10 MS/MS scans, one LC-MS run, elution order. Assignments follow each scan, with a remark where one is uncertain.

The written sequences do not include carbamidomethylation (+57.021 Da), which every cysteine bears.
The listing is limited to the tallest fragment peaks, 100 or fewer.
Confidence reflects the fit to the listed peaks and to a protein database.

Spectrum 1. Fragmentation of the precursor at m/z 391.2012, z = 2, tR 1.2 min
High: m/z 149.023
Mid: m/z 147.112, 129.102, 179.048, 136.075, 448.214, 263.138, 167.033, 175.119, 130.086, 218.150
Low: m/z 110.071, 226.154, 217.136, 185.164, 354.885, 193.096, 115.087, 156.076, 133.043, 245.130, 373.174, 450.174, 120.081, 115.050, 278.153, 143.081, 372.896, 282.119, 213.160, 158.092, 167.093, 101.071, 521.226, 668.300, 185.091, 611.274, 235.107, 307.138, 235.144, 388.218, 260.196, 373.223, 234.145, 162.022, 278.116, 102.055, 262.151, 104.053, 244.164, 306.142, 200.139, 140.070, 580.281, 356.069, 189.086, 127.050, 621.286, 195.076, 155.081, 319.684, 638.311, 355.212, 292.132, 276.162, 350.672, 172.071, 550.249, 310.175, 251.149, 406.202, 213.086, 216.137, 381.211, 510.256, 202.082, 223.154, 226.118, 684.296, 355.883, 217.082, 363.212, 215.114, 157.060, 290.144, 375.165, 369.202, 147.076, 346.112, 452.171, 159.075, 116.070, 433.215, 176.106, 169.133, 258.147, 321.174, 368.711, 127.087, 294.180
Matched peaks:
147.112	y1
310.175	y2
381.211	y3
510.256	y4
638.311	y5
143.081	b2
129.102	y1-H2O
130.086	y1-NH3
621.286	y5-NH3
115.087	a2
101.071	imm Q
102.055	imm E
136.075	imm Y
Proposed sequence: AAQEAYK selected as M+1
Reliability: more likely than not, 80%
Alternatives: another sequence or form (less likely, 20%)

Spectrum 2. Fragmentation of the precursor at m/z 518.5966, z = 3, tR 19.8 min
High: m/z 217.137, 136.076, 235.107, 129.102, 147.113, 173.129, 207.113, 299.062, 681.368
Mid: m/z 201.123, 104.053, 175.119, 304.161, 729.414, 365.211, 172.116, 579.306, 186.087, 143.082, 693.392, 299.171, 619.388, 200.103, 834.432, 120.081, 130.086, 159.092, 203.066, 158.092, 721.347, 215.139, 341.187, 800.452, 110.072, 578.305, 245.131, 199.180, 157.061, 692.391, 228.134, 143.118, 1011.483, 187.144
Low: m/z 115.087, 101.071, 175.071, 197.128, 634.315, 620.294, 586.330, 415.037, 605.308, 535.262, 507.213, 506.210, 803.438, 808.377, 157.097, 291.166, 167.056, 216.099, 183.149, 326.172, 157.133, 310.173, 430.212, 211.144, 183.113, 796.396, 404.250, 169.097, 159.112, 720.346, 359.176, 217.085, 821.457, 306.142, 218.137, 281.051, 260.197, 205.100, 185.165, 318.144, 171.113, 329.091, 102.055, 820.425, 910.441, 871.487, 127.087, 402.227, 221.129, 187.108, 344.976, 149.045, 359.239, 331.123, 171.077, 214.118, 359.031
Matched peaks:
147.113	y1
681.368	y6
341.187	y6(2+)
796.396	y7
910.441	y8
1011.483	y9
245.131	b2
359.176	b3
430.212	b4
129.102	y1-H2O
130.086	y1-NH3
217.137	a2
104.053	imm M
110.072	imm H
Proposed sequence: MLNALTNDPSNHVK
Reliability: almost certain, 98%
Mods: none
Matched intensity: 22%
Organism: Arabidopsis thaliana
Order not fixed by the main ion series: M1-L2, P9-V13

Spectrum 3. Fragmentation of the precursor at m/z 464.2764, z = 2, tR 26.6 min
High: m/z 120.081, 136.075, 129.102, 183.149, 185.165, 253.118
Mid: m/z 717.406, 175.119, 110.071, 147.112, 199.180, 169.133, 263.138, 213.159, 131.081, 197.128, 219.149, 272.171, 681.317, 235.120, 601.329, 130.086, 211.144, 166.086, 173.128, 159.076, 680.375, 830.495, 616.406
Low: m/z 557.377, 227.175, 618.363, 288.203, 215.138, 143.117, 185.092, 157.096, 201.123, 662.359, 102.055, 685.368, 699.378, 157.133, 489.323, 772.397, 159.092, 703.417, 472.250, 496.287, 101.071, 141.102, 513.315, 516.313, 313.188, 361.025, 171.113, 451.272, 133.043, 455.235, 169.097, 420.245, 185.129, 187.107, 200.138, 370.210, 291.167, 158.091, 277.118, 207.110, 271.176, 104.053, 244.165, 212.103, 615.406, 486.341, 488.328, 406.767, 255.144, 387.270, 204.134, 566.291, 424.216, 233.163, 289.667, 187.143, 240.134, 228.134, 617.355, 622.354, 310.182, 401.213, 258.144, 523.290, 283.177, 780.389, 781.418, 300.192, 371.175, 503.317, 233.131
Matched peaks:
175.119	y1
288.203	y2
387.270	y3
486.341	y4
557.377	y5
717.406	y6
830.495	y7
211.144	b2
371.175	b3
158.091	y1-NH3
271.176	y2-NH3
183.149	a2
133.043	imm C(cam)
Proposed sequence: PLCAVVIR
Reliability: almost certain, 98%
Mods: only the fixed ones
Matched intensity: 16%
Order not fixed by the main ion series: none

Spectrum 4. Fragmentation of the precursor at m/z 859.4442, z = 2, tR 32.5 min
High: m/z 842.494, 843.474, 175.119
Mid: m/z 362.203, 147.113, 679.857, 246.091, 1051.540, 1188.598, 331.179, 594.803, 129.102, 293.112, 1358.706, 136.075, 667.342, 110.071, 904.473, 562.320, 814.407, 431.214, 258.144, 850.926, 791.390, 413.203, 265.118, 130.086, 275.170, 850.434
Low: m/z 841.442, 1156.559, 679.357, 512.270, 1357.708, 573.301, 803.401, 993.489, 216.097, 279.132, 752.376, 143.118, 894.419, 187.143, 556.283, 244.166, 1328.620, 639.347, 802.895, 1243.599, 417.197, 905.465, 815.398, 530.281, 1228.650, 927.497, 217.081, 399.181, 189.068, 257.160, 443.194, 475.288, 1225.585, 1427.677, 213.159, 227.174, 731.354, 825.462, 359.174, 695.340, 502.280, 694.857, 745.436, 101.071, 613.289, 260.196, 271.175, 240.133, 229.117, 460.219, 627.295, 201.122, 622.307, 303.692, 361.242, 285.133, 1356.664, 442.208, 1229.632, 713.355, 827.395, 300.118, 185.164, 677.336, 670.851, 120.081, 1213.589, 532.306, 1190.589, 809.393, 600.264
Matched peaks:
147.113	y1
275.170	y2
362.203	y3
475.288	y4
562.320	y5
677.336	y6
791.390	y7
904.473	y8
1051.540	y9
1188.598	y10
594.803	y10(2+)
694.857	y12(2+)
752.376	y13(2+)
802.895	y14(2+)
431.214	b4
530.281	b5
667.342	b6
814.407	b7
927.497	b8
1156.559	b10
1243.599	b11
622.307	b11(2+)
1356.664	b12
129.102	y1-H2O
130.086	y1-NH3
257.160	y2-H2O
258.144	y2-NH3
413.203	b4-H2O
512.270	b5-H2O
1225.585	b11-H2O
613.289	b11-H2O(2+)
713.355	b13-H2O(2+)
187.143	a2
639.347	a6
850.434	p-H2O(2+)
850.926	p-NH3(2+)
417.197	int(TDTV)
101.071	imm Q
110.071	imm H
120.081	imm F
803.401	y14(2+)+i
Proposed sequence: ITDTVHFINDSISQK
Reliability: almost certain, 99%
Mods: none
Matched intensity: 45%
Organism: Arabidopsis thaliana
Order not fixed by the main ion series: none

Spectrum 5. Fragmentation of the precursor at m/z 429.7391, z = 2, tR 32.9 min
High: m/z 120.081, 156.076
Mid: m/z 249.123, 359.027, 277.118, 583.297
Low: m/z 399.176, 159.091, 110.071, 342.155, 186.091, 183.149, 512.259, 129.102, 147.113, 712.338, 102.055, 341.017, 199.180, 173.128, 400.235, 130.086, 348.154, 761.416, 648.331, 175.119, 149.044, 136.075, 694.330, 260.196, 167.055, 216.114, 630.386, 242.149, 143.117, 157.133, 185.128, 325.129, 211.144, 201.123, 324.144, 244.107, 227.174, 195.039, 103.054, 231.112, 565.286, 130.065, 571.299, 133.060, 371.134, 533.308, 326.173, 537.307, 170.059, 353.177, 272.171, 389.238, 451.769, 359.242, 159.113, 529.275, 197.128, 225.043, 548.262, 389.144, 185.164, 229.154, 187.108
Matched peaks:
147.113	y1
260.196	y2
533.308	y4
648.331	y5
761.416	y6
211.144	b2
326.173	b3
129.102	y1-H2O
130.086	y1-NH3
183.149	a2
159.091	imm W
Proposed sequence: PLDSWLK
Reliability: about even, 60%
Alternatives: PIDETRK (less likely, 5%); another sequence or form (less likely, 35%)
More than one peptide fits the precursor and some of the fragments.

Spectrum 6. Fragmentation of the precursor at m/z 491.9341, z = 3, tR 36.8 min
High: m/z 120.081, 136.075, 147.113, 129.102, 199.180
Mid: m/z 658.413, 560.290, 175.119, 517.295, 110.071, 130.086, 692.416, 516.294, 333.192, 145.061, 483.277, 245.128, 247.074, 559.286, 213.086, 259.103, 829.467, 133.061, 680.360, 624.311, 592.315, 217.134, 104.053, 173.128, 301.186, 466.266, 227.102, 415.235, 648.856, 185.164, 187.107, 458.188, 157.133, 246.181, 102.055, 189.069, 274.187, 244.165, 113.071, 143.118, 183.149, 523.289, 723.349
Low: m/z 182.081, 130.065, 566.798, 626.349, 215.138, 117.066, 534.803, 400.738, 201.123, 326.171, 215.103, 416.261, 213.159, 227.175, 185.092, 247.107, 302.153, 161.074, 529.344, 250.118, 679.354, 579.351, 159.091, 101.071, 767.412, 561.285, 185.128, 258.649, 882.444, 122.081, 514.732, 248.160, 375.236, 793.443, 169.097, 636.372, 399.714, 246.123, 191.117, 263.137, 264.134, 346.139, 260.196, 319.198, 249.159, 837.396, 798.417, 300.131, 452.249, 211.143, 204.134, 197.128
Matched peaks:
175.119	y1
416.261	y4
529.344	y5
692.416	y6
829.467	y7
415.235	y7(2+)
566.798	y10(2+)
624.311	y11(2+)
227.175	b2
534.803	y10-CH4SO(2+)
592.315	y11-CH4SO(2+)
199.180	a2
104.053	imm M
110.071	imm H
136.075	imm Y
Proposed sequence: ILDM[Oxidation]GVHYIAGLR
Reliability: highly likely, 85%
Alternatives: another sequence or form (less likely, 15%)
Mods: oxidation on M4
Matched intensity: 21%
Order not fixed by the main ion series: M4-V6, A10-L12

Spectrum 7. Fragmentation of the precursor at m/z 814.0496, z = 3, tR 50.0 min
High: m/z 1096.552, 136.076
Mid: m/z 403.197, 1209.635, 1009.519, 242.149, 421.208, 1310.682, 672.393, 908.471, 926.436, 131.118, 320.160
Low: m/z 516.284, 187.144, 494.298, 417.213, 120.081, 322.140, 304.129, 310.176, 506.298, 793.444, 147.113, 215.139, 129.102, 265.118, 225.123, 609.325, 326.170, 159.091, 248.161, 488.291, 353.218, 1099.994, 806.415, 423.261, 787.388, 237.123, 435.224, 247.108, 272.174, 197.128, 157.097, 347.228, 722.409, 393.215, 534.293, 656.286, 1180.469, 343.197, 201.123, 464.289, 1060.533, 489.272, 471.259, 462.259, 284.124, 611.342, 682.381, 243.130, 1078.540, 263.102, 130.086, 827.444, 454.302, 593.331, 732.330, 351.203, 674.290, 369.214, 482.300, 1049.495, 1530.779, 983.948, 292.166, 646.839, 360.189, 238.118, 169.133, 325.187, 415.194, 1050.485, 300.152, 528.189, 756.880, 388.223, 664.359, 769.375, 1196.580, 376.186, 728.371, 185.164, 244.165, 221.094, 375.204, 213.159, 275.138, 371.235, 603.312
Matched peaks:
147.113	y1
248.161	y2
347.228	y3
462.259	y4
672.393	y6
1196.580	y10
926.436	y16(2+)
983.948	y17(2+)
1099.994	y19(2+)
242.149	b2
343.197	b3
129.102	y1-H2O
130.086	y1-NH3
225.123	b2-NH3
325.187	b3-H2O
326.170	b3-NH3
120.081	imm F
Proposed sequence: IQTMDPADEDKFDFDPLDVTK
Reliability: almost certain, 99%
Mods: none
Matched intensity: 17%
Order not fixed by the main ion series: I1-Q2, P6-K11, F12-D15, P16-L17

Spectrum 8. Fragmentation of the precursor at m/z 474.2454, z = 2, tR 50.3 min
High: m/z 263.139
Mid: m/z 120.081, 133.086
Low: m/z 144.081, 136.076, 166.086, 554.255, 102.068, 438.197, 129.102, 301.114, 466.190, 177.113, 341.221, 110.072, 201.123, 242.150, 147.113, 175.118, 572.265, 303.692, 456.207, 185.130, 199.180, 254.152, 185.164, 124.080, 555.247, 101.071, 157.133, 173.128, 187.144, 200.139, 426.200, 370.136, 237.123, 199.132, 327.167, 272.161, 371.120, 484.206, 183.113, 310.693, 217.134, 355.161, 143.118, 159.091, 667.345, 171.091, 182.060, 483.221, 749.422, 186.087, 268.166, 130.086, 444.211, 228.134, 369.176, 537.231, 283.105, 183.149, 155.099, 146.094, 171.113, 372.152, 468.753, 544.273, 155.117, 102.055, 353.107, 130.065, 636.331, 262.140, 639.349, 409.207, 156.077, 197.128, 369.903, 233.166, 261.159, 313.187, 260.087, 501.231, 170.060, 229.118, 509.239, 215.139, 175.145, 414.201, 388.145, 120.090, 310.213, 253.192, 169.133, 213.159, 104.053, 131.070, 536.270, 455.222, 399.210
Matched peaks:
166.086	y1
263.139	y2
186.087	b2
301.114	b3
388.145	b4
501.231	b5
572.265	b6
283.105	b3-H2O
370.136	b4-H2O
371.120	b4-NH3
483.221	b5-H2O
484.206	b5-NH3
554.255	b6-H2O
555.247	b6-NH3
667.345	b7-H2O
101.071	a1
544.273	a6
157.133	int(IA-CO)
173.128	int(SI-CO)
183.113	int(SI-H2O)
185.130	int(IA)
201.123	int(SI)
254.152	int(SIA-H2O)
260.087	int(GDS)
272.161	int(SIA)
120.081	imm F
Proposed sequence: QGDSIALPF
Reliability: almost certain, 99%
Mods: none
Matched intensity: 49%
Order not fixed by the main ion series: Q1-G2

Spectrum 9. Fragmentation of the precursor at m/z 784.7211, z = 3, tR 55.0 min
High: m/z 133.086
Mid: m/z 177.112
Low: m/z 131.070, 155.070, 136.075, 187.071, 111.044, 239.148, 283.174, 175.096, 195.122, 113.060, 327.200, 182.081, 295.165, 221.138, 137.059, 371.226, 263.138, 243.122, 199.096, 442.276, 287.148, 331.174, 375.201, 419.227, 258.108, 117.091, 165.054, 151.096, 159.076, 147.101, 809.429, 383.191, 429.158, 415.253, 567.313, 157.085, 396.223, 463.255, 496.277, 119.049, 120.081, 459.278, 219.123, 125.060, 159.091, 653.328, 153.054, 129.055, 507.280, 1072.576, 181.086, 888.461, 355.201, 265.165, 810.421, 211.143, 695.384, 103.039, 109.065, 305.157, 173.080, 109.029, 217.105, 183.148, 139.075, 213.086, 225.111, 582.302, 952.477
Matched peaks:
182.081	y1
295.165	y2
187.071	b2
258.108	b3
653.328	b7
952.477	b9
159.076	a2
136.075	imm Y
159.091	imm W
Proposed sequence: DAAPLGQWLNPDTDLYSTVIY
Reliability: highly likely, 85%
Alternatives: another sequence or form (less likely, 15%)
Mods: none
Matched intensity: 11%
Order not fixed by the main ion series: D1-A2, P4-Q7, W8-L9, N10-V19

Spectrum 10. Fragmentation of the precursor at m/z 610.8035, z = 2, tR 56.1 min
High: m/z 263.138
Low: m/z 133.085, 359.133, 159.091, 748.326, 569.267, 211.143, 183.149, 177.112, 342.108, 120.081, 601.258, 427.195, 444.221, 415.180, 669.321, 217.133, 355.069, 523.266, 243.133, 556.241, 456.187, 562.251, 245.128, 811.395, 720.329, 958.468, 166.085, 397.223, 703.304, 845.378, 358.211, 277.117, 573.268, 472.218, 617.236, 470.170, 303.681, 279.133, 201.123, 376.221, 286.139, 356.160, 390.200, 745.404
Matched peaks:
166.085	y1
263.138	y2
376.221	y3
359.133	b3
472.218	b4
601.258	b5
748.326	b6
845.378	b7
958.468	b8
245.128	y2-H2O
358.211	y3-H2O
444.221	a4
573.268	a5
720.329	a6
183.149	int(PL-CO)
211.143	int(PL)
243.133	int(IE)
277.117	int(EF)
286.139	int(GDI)
390.200	int(IEF)
415.180	int(GDIE)
120.081	imm F
159.091	imm W
Proposed sequence: WGDIEFPLPF
Reliability: almost certain, 99%
Mods: none
Matched intensity: 76%
Order not fixed by the main ion series: W1-D3

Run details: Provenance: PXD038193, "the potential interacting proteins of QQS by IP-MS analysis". In terms of species, the sample is from Arabidopsis thaliana. Sample details: material: anthers; time: flower stage 12-15; genotype: QQS overexpression (35S:QQS-Flag); extract: anti-FLAG immunoprecipitation. The peptides result from digestion with trypsin. Instrument and fragmentation method: LTQ, HCD.